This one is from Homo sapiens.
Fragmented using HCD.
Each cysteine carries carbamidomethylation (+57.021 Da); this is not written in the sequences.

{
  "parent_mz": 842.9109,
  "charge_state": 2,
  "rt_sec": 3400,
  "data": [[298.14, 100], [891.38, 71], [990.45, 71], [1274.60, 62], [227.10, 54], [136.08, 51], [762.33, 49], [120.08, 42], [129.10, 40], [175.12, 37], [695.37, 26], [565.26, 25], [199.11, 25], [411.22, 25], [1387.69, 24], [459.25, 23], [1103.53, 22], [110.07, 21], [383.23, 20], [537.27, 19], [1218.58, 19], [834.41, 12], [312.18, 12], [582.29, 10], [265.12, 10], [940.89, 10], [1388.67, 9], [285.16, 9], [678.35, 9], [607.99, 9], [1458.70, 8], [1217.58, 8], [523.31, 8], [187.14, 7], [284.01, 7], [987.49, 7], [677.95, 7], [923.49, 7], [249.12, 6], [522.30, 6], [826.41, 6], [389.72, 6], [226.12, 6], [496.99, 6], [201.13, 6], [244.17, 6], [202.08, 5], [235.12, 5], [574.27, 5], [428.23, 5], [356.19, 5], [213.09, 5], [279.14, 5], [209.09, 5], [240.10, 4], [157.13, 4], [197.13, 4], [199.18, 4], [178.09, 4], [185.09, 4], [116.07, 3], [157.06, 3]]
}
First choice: PEALGNLVEGMDFHR
Reliability: very high, 99%
PTMs: none; Error: +2.0 ppm; Backbone bonds with an ion: 12 of 14; Residues the ladder does not order: P1-E2, G10-M11
Peak annotations: b3 298.14, y7 891.38, y8 990.45, y11 1274.60, b2 227.10, y6 762.33, imm F 120.08, y1 175.12, b7 695.37, b6-NH3 565.26, a2 199.11, b4 411.22, y12 1387.69, y3 459.25, y9 1103.53, imm H 110.07, a4 383.23, precursor-NH3²⁺ 834.41, y2 312.18, b6 582.29, int. LGN 285.16, b7-NH3 678.35, y13 1458.70, y10 1217.58, b9 923.49, y4 574.27, int. ALGN 356.19, b2-H2O 209.09